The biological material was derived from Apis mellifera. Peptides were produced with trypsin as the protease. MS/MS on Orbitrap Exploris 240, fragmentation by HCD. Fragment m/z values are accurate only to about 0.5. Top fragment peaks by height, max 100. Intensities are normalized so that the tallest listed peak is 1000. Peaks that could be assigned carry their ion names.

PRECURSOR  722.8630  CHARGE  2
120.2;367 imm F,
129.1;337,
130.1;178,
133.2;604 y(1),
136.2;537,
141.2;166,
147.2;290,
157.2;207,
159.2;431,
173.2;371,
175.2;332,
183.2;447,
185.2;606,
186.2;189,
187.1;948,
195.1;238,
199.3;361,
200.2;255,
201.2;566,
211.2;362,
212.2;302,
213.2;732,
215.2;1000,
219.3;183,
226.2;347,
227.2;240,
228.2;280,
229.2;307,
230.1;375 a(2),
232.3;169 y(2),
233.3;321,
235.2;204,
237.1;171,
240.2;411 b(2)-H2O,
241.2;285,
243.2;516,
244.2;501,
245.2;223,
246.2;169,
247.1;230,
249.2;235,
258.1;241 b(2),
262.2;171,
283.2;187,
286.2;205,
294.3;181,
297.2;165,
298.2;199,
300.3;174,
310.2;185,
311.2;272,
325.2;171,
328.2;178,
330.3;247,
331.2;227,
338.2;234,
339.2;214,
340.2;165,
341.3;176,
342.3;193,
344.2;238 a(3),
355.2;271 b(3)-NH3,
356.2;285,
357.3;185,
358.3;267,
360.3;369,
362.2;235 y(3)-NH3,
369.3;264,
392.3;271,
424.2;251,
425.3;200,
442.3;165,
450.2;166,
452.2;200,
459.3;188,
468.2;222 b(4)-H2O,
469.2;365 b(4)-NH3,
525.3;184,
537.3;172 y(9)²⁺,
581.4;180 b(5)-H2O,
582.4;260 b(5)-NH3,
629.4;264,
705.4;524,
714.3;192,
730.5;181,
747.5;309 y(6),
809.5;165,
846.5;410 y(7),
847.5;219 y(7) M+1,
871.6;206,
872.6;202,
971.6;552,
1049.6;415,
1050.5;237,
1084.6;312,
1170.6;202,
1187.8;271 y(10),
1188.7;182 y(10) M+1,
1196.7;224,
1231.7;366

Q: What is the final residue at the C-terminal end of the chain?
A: The residue is asparagine (N).

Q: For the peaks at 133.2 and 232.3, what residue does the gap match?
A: The gap is 99.1, which matches valine (V), residue mass 99.1.

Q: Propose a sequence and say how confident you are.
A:
  QENNIVRPDFVN 0.99

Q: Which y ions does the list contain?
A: y1, y2, y6, y7, y9 and y10.